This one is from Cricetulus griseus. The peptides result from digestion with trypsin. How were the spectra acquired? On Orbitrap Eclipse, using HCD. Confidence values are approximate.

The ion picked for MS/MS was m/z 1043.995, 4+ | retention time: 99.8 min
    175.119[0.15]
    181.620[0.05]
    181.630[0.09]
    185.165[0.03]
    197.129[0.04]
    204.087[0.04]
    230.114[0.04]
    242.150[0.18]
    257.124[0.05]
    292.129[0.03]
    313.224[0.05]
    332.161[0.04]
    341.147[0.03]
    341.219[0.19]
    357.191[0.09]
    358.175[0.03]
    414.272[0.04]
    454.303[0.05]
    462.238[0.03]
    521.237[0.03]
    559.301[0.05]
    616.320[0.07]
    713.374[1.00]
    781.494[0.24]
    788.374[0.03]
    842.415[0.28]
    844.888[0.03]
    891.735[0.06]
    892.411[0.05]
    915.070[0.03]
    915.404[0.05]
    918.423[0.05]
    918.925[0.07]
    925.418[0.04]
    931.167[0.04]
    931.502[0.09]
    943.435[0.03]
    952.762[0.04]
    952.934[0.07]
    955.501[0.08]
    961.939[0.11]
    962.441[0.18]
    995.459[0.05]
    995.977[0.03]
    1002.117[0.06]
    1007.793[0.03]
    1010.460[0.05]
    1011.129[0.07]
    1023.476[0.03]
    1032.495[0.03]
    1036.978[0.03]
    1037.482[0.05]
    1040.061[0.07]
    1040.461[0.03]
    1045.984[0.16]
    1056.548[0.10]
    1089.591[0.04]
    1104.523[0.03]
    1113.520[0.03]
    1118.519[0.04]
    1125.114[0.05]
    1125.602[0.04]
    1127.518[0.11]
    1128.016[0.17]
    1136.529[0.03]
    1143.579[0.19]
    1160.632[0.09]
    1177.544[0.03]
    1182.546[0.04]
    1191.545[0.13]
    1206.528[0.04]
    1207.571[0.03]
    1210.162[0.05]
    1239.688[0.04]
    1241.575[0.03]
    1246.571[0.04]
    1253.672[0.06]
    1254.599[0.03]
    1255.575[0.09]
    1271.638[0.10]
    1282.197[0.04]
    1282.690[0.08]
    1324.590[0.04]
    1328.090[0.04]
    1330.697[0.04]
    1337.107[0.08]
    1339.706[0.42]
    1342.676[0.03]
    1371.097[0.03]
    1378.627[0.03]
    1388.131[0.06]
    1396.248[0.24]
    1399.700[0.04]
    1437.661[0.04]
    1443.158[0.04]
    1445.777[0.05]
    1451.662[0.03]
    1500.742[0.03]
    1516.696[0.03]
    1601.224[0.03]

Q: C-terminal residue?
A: R = arginine.

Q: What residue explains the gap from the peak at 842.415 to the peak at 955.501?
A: The gap amounts to 113.086; the matching residue is leucine or isoleucine (L/I) at residue mass 113.084.

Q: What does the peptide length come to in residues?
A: Its length is 36 residues.

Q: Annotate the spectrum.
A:
175.119,y1
559.301,y4
616.320,y5
713.374,y6
357.191,y6(2+)
842.415,y7
955.501,y8
1056.548,y9
1143.579,y10
1271.638,y11
1399.700,y12
1500.742,y13
1010.460,b9
1324.590,b12
1437.661,b13
844.888,b15(2+)
918.423,b16(2+)
961.939,b17(2+)
1045.984,b19(2+)
1127.518,b20(2+)
1191.545,b21(2+)
1255.575,b22(2+)
1337.107,b23(2+)
891.735,b23(3+)
925.418,b24(3+)
1451.662,b25(2+)
952.934,b17-H2O(2+)
1036.978,b19-H2O(2+)
1118.519,b20-H2O(2+)
1182.546,b21-H2O(2+)
1246.571,b22-H2O(2+)
1328.090,b23-H2O(2+)
1378.627,b24-H2O(2+)
1443.158,b25-NH3(2+)
1601.224,b28-NH3(2+)
230.114,int TQ
257.124,int QQ
292.129,int YQ
332.161,int FSP
341.219,int IVQ
358.175,int TQQ
521.237,int QQYT
918.925,b16(2+) M+1
962.441,b17(2+) M+1
1037.482,b19-H2O(2+) M+1
1128.016,b20(2+) M+1

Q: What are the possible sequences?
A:
  ETMSPHDIVQDAIHNFSPAYQQYTQQSTLEPGPTWR: 99%